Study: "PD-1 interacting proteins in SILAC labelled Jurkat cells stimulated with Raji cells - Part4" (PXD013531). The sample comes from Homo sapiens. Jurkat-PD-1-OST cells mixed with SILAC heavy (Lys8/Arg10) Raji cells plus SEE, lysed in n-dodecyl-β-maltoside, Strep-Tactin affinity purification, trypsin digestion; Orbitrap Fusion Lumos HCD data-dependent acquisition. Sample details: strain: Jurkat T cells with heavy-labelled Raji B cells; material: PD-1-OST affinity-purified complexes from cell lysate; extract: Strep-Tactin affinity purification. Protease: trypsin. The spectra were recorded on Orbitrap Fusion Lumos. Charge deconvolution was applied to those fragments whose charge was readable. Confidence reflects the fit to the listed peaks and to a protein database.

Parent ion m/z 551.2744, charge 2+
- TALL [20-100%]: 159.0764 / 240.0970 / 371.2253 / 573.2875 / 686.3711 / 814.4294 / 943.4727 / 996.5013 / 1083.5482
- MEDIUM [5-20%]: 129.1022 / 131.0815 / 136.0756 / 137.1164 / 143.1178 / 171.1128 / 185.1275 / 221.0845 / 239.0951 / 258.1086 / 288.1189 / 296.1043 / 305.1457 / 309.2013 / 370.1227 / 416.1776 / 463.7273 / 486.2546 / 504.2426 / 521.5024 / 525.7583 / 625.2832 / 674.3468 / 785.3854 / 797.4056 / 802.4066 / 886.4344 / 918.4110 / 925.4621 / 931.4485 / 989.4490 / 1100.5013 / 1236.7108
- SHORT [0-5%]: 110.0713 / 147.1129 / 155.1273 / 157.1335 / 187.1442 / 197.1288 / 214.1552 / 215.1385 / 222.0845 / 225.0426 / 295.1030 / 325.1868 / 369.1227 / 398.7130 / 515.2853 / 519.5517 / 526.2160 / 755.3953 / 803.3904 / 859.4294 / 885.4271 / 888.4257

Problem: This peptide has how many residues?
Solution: 10 residues long.

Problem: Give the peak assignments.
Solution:
mz,ion
185.1275,y1+ +R(+10)
371.2253,y3+ +SV
486.2546,y4+ +D
573.2875,y5+ +S
686.3711,y6+ +I
814.4294,y7+ +Q
943.4727,y8+ +E
159.0764,b2+ +SA
288.1189,b3+ +E
416.1776,b4+ +Q
797.4056,y7-NH3+
398.7130,y7-H2O++
925.4621,y8-H2O+
463.7273,y8-NH3++
996.5013,y9-H2O+
131.0815,a2+
240.0970,internal-EQ-H2O
258.1086,internal-EQ

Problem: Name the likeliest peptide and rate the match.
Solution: SAEQISDSVR(+10)
Probability: 99%